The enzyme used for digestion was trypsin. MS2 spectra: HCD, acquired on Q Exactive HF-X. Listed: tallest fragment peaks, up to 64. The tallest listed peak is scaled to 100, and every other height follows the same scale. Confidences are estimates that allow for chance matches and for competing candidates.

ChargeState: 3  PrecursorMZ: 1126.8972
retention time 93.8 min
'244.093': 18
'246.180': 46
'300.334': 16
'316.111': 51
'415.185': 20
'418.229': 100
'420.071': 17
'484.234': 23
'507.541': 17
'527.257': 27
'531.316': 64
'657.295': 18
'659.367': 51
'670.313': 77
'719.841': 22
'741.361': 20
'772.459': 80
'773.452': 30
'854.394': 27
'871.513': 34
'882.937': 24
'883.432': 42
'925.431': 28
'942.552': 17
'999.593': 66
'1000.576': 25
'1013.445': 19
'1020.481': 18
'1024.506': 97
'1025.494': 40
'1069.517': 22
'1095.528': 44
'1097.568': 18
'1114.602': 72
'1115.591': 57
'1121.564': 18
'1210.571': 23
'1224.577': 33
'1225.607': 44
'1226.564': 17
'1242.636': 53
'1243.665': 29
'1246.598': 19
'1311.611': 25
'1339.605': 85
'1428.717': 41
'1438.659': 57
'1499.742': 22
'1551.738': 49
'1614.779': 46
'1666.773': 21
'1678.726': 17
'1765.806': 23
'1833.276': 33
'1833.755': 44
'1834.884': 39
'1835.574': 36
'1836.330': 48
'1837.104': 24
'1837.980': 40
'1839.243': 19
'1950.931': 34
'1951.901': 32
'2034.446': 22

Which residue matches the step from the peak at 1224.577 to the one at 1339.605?
Between the peaks lies a gap of 115.028, matching aspartate (D), for which the residue mass is 115.027.

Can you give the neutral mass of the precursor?
(m/z − 1.00728) × 3 = 3377.670 Da.

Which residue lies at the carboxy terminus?
The residue is lysine (K).

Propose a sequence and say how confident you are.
{"LYYREEAVAEDVLNVDAWQDGAVLQIGDVK": 0.99}

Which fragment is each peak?
418.229 = y4; 1024.506 = b8; 1339.605 = b11; 772.459 = y7; 670.313 = b11^2; 1114.602 = y11; 999.593 = y10; 531.316 = y5; 1438.659 = b12; 1242.636 = y12; 316.111 = int. AED; 659.367 = y6; 1551.738 = b13; 246.180 = y2; 1614.779 = y15; 1095.528 = b9; 883.432 = b15^2+i; 1428.717 = y13; 871.513 = y8; 1950.931 = b17; 1224.577 = b10; 925.431 = b7; 854.394 = b6; 1311.611 = a11; 882.937 = b15^2; 1210.571 = b21-NH3^2; 719.841 = b12^2; 1069.517 = y20-NH3^2; 244.093 = int. QD; 1097.568 = y11-NH3; 942.552 = y9

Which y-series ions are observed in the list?
y2, y4, y5, y6, y7, y8, y9, y10, y11, y12, y13 and y15.